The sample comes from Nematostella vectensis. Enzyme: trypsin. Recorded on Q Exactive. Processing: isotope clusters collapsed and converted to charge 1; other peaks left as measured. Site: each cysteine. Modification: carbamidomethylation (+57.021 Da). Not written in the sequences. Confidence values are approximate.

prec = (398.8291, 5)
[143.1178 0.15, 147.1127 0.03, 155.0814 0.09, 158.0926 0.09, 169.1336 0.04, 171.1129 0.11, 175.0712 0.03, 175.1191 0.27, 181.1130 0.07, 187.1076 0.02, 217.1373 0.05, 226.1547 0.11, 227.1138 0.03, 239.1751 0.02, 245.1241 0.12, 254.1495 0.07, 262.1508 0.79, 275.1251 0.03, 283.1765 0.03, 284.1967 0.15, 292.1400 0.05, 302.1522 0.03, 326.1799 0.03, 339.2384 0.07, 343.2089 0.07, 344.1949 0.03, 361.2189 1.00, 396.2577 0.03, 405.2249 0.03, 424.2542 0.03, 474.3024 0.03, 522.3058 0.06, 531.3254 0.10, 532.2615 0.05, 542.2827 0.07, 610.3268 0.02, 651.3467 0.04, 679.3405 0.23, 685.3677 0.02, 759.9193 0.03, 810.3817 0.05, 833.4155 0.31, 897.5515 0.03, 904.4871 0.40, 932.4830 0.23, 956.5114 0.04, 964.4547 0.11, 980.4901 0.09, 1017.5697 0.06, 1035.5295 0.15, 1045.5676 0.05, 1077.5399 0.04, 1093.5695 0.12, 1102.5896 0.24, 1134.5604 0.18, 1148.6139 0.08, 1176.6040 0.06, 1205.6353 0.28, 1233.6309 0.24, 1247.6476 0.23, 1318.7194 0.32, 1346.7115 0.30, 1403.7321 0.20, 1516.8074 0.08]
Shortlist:
#1 IGIMPGHIHHPGVIGIVSR	99%
Monoisotopic mass: 1989.1095 Da | Share of listed intensity explained: 58% | Backbone bonds with an ion: 11 of 18 | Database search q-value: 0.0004 | Organism: Nematostella vectensis | Residues whose order the peaks leave open: I1-G2, M4-H9, P11-G12
Matched peaks: 143.1178 [a2], 155.0814 [int(PG)], 158.0926 [y1-NH3], 171.1129 [b2], 175.1191 [y1], 181.1130 [y3²⁺], 187.1076 [int(VS)], 245.1241 [y2-NH3], 254.1495 [int(PGV)], 262.1508 [y2], 275.1251 [int(HH)], 284.1967 [b3], 292.1400 [int(PGH)], 302.1522 [int(GIM)], 343.2089 [y3-H2O], 344.1949 [y3-NH3], 361.2189 [y3], 405.2249 [int(PGHI)], 424.2542 [int(PGVIG)], 474.3024 [y4], 531.3254 [y5], 542.2827 [int(PGHIH)], 679.3405 [int(PGHIHH)], 897.5515 [y9], 956.5114 [b9], 1093.5695 [b10], 1247.6476 [b12], 1318.7194 [a13], 1346.7115 [b13], 1516.8074 [b15]